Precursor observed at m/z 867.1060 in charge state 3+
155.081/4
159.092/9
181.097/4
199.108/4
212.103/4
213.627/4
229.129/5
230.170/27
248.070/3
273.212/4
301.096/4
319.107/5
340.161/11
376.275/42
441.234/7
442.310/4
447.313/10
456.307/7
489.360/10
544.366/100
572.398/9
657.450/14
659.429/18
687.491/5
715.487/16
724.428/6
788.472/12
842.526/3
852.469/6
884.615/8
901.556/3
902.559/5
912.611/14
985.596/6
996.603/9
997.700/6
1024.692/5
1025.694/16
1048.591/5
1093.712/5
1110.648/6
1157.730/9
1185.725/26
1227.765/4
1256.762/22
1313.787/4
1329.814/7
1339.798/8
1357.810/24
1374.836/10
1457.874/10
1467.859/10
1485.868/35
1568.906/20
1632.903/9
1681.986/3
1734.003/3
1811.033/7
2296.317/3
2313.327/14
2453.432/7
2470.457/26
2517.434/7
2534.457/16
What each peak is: 376.275 [y(1)]; 447.313 [y(2)]; 544.366 [y(3)]; 657.450 [y(4)]; 842.526 [y(6)]; 996.603 [y(8)]; 1110.648 [y(10)]; 248.070 [b(2)]; 319.107 [b(3)]; 301.096 [b(3)-H2O]; 212.103 [int(GGP)]; 340.161 [int(PGGQ)]; 441.234 [int(PTLE)]; 159.092 [W immonium]; 230.170 [tag ion]
Proposed peptide: C[+57.0215]SATGSPTPTLEWTGGPGGQLPAK[+229.1629]
Assignment confidence: 90%
Chemical formula: C110[13C]4H180N29[15N]O37S
Theoretical neutral mass: 2598.2951 Da
Error: +0.4 ppm
Backbone bonds with an ion: 9 of 23
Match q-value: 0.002
Protein's organism: Homo sapiens

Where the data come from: In terms of species, the sample is from Homo sapiens. Digestion of the proteins employed trypsin. Run on Q Exactive HF-X. Note that fragments of known charge are reported as if singly charged.